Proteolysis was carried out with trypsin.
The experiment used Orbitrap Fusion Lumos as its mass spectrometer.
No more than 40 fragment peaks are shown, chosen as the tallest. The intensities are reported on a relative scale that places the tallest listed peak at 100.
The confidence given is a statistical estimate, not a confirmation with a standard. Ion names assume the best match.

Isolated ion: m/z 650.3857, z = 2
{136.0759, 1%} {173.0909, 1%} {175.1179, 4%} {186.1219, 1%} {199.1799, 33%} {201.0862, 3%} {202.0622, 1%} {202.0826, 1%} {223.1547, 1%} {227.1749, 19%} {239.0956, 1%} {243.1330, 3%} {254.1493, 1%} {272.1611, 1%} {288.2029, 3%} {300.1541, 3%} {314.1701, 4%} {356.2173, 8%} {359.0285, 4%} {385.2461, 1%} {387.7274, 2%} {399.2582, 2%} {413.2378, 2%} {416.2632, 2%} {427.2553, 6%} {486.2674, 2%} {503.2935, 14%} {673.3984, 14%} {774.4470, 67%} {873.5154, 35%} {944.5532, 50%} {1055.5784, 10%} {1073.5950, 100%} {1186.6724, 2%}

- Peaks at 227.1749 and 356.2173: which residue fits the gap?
  A difference of 129.0424 is observed; it matches glutamate (E), residue mass 129.0426.

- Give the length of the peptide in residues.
  Residues: 11.

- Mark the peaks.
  {"1073.5950": "y9", "774.4470": "y6", "944.5532": "y8", "873.5154": "y7", "199.1799": "a2", "227.1749": "b2", "503.2935": "y4", "673.3984": "y5", "1055.5784": "y9-18", "356.2173": "b3", "427.2553": "b4", "175.1179": "y1", "314.1701": "int IEA", "201.0862": "int EA", "243.1330": "int IE", "300.1541": "int EAV", "288.2029": "y2", "413.2378": "int IEAV", "1186.6724": "y10", "387.7274": "y6^2+", "416.2632": "y3", "486.2674": "y4-17", "399.2582": "a4", "173.0909": "int EA-28", "272.1611": "int TK[Acetyl]", "254.1493": "int TK[Acetyl]-18"}

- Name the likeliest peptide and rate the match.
    LIEAVTK[Acetyl]SQLR, 90%

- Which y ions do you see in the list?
  y1, y2, y3, y4, y5, y6, y7, y8, y9 and y10.